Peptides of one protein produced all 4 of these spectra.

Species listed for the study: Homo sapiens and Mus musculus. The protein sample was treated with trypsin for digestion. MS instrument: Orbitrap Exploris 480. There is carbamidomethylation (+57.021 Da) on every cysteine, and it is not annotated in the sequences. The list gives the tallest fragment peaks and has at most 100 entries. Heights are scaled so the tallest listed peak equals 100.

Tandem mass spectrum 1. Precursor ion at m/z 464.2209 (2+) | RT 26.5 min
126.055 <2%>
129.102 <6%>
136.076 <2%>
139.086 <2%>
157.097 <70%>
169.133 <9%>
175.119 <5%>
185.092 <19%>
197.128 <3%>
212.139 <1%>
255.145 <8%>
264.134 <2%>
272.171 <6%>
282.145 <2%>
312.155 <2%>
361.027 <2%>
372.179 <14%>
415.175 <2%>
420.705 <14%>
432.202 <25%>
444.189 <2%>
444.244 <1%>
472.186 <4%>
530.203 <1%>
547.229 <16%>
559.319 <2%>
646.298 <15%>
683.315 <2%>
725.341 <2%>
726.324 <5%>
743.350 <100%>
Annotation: 175.119 y1 +R, 272.171 y2 +P, 432.202 y3 +C, 547.229 y4 +D, 646.298 y5 +V, 743.350 y6 +P, 372.179 y6²⁺, 420.705 y7²⁺ +P, 185.092 b2 +SP, 282.145 b3 +P, 255.145 y2-NH3, 415.175 y3-NH3, 530.203 y4-NH3, 725.341 y6-H2O, 726.324 y6-NH3, 264.134 b3-H2O, 157.097 a2, 169.133 internal PV-CO, 197.128 internal PV, 312.155 internal PVD, 472.186 internal PVDC
Peptide matches:
* SPPVDCPR (prob. 0.99)

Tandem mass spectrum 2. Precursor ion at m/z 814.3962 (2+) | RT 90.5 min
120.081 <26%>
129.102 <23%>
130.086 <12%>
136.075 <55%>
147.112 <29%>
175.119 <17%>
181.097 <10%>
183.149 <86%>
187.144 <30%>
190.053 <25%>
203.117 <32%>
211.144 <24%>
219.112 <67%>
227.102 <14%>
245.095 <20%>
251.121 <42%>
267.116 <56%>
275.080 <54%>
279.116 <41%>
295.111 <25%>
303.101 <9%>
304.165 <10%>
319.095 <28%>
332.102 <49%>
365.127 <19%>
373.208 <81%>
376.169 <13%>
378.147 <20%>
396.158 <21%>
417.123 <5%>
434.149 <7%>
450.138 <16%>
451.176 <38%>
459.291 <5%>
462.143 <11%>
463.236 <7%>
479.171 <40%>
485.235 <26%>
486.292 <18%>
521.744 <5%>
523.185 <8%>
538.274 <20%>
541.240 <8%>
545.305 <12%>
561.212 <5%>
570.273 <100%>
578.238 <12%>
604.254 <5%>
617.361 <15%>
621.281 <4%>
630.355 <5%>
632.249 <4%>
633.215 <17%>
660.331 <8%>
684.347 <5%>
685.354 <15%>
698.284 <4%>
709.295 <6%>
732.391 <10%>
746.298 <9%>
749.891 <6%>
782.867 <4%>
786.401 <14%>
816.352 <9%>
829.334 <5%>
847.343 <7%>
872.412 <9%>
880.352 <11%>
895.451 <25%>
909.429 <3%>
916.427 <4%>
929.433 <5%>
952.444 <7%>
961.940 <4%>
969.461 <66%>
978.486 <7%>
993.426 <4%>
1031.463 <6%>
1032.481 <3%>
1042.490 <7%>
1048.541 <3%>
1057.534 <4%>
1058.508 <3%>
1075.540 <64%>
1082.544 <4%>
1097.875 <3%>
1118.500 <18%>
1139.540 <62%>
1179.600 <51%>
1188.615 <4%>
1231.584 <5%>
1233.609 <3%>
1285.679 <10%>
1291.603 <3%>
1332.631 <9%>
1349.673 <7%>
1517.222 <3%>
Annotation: 147.112 y1 +K, 459.291 y4 +QAL, 617.361 y6 +AS, 732.391 y7 +D, 895.451 y8 +Y, 1042.490 y9 +M(+15.99), 521.744 y9²⁺, 1139.540 y10 +P, 570.273 y10²⁺, 1349.673 y12 +PI, 279.116 b2 +FM, 376.169 b3 +P, 129.102 y1-H2O, 130.086 y1-NH3, 978.486 y9-CH4SO, 1075.540 y10-CH4SO, 538.274 y10-CH4SO²⁺, 1285.679 y12-CH4SO, 993.426 b8-H2O, 251.121 a2, 523.185 internal PM(+15.99)YD, 120.081 imm. F, 136.075 imm. Y
Peptide matches:
* FMPIPM(+15.99)YDASQALK (prob. 0.99)
Probably co-isolated: YMTISDEWDIPEK, charge 2, m/z 813.87; its peaks: 295.111 b2, 373.208 y3, 396.158 b3, 486.292 y4, 1031.463 y8, 1118.500 y9, 1231.584 y10, 1332.631 y11

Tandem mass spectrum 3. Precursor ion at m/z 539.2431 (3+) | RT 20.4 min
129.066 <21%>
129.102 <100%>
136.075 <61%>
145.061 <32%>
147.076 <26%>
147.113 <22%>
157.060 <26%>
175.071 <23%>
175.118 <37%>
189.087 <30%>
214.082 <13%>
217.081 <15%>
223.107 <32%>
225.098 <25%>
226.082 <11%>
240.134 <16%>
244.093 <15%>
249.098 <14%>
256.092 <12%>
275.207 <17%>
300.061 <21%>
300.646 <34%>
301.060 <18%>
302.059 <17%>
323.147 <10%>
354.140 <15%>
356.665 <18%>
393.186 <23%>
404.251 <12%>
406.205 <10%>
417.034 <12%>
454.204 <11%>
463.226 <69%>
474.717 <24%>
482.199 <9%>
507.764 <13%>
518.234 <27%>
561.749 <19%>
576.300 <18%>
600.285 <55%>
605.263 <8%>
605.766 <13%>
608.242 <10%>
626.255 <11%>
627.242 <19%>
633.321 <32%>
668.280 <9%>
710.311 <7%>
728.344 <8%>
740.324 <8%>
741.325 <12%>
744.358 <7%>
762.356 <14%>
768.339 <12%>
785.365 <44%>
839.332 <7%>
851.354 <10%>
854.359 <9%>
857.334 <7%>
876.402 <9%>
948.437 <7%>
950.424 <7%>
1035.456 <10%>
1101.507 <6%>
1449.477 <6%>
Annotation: 147.113 y1 +K, 275.207 y2 +K, 404.251 y3 +E, 576.300 y5 +GD, 633.321 y6 +G, 762.356 y7 +E, 876.402 y8 +N, 145.061 b2 +GS, 627.242 b6, 740.324 b7 +L, 854.359 b8 +N, 129.102 y1-H2O, 744.358 y7-H2O, 1101.507 y10-NH3, 256.092 b3-H2O
Peptide matches:
* GSESHELNEGGDEKK (prob. 0.99)
Probably co-isolated: SEQHGSSSGSSSSYGQHGSGSR, charge 4, m/z 538.98; its peaks: 175.118 y1, 217.081 b2, 406.205 y4, 463.226 y5, 482.199 b4, 600.285 y6, 626.255 b6, 728.344 y7, 785.365 y8, 857.334 b9, 1035.456 y10

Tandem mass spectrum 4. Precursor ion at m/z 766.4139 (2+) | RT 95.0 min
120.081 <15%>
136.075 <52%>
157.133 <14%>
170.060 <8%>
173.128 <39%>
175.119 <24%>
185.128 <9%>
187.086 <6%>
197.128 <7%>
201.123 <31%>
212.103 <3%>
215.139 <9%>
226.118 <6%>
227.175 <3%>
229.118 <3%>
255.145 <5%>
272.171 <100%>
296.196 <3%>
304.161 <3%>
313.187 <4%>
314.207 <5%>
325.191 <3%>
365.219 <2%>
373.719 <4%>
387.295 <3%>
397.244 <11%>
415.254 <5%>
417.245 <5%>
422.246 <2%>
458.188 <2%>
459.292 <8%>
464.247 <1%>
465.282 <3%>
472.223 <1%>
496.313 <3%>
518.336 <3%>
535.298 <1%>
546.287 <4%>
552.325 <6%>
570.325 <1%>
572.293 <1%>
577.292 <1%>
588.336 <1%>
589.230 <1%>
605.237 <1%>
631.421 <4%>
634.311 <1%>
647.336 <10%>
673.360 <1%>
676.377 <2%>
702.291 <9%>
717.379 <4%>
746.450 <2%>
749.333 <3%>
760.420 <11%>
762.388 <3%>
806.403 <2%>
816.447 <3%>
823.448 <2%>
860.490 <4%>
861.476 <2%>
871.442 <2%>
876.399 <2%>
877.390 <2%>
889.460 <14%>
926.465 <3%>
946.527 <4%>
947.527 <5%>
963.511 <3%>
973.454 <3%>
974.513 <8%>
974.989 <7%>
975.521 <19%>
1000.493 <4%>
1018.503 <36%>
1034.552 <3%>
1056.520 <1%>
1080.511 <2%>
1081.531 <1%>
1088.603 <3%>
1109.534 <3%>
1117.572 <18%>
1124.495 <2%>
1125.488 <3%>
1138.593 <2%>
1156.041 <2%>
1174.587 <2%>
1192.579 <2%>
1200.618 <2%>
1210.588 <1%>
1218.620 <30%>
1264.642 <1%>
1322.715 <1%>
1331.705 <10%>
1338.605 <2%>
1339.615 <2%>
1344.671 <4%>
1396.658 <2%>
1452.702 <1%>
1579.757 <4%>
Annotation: 175.119 y1 +R, 304.161 y2 +E, 417.245 y3 +I, 546.287 y4 +E, 647.336 y5 +T, 760.420 y6 +L, 889.460 y7 +E, 1018.503 y8 +E, 1117.572 y9 +V, 1218.620 y10 +T, 1331.705 y11 +I, 201.123 b2 +SI, 314.207 b3 +I, 415.254 b4 +T, 871.442 y7-H2O, 1000.493 y8-H2O, 1200.618 y10-H2O, 296.196 b3-H2O, 397.244 b4-H2O, 496.313 b5-H2O, 173.128 a2
Peptide matches:
* SIITVEELTEIER (prob. 0.99)

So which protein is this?
F-actin-uncapping protein LRRC16A (CARMIL1, Q5VZK9, Homo sapiens).

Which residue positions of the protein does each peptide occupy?
FMPIPMYDASQALK (631-644), SIITVEELTEIER (894-906), GSESHELNEGGDEKK (1046-1060), SPPVDCPR (1101-1108).

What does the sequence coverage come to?
50 of 1371 residues, which is 4%.